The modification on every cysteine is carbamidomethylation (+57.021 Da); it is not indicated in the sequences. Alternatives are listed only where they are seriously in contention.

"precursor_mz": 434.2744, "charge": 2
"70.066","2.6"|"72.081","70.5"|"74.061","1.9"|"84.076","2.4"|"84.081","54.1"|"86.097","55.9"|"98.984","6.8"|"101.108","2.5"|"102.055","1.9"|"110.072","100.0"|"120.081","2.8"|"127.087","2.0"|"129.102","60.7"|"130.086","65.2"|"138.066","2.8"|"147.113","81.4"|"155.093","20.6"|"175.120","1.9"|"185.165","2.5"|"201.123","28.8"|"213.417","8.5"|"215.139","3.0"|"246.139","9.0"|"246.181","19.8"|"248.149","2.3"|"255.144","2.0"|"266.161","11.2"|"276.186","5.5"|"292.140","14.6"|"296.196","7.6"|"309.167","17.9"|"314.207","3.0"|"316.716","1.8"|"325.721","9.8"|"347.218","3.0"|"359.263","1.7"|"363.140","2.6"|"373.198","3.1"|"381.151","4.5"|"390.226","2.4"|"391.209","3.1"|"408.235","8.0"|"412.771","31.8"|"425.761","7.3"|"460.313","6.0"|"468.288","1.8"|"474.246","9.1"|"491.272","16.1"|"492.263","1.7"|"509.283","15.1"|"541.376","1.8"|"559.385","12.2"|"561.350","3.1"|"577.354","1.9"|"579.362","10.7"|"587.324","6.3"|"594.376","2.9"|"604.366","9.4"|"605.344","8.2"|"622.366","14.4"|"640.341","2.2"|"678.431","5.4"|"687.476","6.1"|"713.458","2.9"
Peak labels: 147.113 is y1, 246.181 is y2, 359.263 is y3, 460.313 is y4, 559.385 is y5, 309.167 is b2, 408.235 is b3, 509.283 is b4, 255.144 is b4++, 622.366 is b5, 129.102 is y1-H2O, 130.086 is y1-NH3, 541.376 is y5-H2O, 713.458 is y6-NH3, 292.140 is b2-NH3, 390.226 is b3-H2O, 391.209 is b3-NH3, 491.272 is b4-H2O, 246.139 is b4-H2O++, 605.344 is b5-NH3, 594.376 is a5, 425.761 is precursor-NH3++, 201.123 is int VT, 215.139 is int TL, 296.196 is int VTL-H2O, 314.207 is int VTL, 72.081 is imm(V), 74.061 is imm(T), 84.081 is imm(K-NH3), 86.097 is imm(L/I), 101.108 is imm(K), 110.072 is imm(H)
ID: HK(+43.01)VTLVK
Est. probability: 65%
Competing matches: (+43.01)-HKVTLVK, 20%
Positional isomers that this scan does not fully resolve.
Organism: Dreissena polymorpha

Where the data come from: Sample origin: Dreissena polymorpha. Peptides were produced with trypsin as the protease. The mass spectrometer used for acquisition was Q Exactive HF.